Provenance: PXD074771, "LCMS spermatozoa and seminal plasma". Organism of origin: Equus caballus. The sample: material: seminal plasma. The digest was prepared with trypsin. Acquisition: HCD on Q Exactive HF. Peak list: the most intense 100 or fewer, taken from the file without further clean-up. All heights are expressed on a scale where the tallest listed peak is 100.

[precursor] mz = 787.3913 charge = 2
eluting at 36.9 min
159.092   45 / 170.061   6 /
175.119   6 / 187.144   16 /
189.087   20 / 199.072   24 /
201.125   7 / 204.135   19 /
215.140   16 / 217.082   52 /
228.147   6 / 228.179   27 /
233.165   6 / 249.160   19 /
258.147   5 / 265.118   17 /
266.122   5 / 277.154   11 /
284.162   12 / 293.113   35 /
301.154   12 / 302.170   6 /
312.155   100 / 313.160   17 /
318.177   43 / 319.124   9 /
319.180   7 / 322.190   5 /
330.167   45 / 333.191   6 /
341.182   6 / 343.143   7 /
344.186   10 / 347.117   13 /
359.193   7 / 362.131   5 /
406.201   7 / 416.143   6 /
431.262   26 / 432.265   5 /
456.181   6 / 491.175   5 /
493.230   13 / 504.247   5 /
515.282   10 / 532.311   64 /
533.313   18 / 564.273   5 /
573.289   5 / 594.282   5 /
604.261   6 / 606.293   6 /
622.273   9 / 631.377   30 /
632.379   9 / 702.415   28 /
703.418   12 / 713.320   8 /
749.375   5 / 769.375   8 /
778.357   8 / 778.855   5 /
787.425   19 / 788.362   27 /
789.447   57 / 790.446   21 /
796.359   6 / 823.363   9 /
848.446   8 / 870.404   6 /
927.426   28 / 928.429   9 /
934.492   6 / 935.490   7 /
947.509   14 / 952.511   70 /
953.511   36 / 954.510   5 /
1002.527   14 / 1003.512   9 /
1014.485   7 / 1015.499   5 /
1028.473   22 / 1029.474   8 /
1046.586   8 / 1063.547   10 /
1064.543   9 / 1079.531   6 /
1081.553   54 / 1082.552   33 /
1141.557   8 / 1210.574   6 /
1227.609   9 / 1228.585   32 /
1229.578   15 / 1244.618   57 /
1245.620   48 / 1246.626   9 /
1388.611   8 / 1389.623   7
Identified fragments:
| m/z | ion |
|---|---|
| 204.135 | y2 |
| 318.177 | y3 |
| 431.262 | y4 |
| 532.311 | y5 |
| 631.377 | y6 |
| 702.415 | y7 |
| 789.447 | y8 |
| 952.511 | y9 |
| 1081.553 | y10 |
| 1244.618 | y11 |
| 217.082 | b2 |
| 330.167 | b3 |
| 493.230 | b4 |
| 622.273 | b5 |
| 301.154 | y3-NH3 |
| 515.282 | y5-NH3 |
| 934.492 | y9-H2O |
| 935.490 | y9-NH3 |
| 1063.547 | y10-H2O |
| 199.072 | b2-H2O |
| 312.155 | b3-H2O |
| 604.261 | b5-H2O |
| 189.087 | a2 |
| 302.170 | a3 |
| 594.282 | a5 |
| 187.144 | TI-CO internal |
| 201.125 | VT internal |
| 215.140 | TI internal |
| 249.160 | IY-CO internal |
| 258.147 | SAV internal |
| 265.118 | YE-CO internal |
| 277.154 | IY internal |
| 293.113 | YE internal |
| 359.193 | SAVT internal |
| 406.201 | IYE internal |
| 266.122 | YE-CO internal 13C |
| 313.160 | b3-H2O 13C |
| 319.180 | y3 13C |
| 432.265 | y4 13C |
| 533.313 | y5 13C |
| 632.379 | y6 13C |
| 703.418 | y7 13C |
| 790.446 | y8 13C |
| 953.511 | y9 13C |
| 954.510 | y9 13C2 |
| 1064.543 | y10-H2O 13C |
| 1082.552 | y10 13C |
| 1245.620 | y11 13C |
| 1246.626 | y11 13C2 |
Match: DTIYEYSAVTLNGK [0.99]
PTMs: none
Molecular formula: C70H108N16O25
Precursor error: +0.6 ppm
Backbone bonds with an ion: 11 of 13
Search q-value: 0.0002
Observed mass: 1572.768 Da